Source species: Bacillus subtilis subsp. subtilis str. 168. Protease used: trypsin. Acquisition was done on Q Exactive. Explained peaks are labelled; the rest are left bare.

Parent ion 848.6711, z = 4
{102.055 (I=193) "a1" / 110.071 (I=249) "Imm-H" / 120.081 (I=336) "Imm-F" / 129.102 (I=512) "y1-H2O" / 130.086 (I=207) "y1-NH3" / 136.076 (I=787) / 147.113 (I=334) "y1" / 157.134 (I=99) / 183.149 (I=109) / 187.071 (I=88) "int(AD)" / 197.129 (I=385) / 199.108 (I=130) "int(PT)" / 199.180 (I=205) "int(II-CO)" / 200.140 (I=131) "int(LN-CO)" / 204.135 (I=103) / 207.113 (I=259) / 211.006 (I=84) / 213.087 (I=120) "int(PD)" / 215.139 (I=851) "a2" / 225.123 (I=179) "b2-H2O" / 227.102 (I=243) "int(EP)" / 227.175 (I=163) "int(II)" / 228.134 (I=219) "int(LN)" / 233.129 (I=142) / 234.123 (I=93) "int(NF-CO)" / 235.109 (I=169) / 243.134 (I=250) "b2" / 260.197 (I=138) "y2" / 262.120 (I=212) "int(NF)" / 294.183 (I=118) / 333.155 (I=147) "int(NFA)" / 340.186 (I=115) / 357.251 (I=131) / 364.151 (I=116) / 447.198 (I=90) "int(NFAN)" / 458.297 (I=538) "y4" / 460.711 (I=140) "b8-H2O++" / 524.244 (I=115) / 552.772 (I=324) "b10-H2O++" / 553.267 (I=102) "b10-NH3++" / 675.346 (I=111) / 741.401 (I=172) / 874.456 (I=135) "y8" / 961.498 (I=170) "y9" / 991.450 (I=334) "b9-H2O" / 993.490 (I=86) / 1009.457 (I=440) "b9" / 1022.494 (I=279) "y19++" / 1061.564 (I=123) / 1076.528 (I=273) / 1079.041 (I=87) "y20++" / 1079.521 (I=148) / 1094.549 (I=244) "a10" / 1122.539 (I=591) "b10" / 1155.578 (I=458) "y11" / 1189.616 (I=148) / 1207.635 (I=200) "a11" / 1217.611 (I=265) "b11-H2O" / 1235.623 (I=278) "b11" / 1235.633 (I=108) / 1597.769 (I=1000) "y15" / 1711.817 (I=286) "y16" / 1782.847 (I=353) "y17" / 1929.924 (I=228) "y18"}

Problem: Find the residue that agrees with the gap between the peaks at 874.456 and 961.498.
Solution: The distance between the peaks is 87.042, which fits the residue mass of serine (S), 87.032.

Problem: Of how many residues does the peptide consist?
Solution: Residues: 31.

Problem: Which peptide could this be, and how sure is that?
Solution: EIEADKHDAIILNFANPDMVGHSGMVEPTIK, probability 0.99

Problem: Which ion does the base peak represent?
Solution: The ion observed at m/z 1597.769 is y15. It represents the last 15 residues (PDMVGHSGMVEPTIK), charge 1+.

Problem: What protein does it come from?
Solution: 2,3-bisphosphoglycerate-independent phosphoglycerate mutase (gpmI, P39773), residues 386 to 416.

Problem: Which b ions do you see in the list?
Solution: b2, b9, b10 and b11.

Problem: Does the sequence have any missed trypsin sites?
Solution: The missed-cleavage count is 1, with no cut after K6.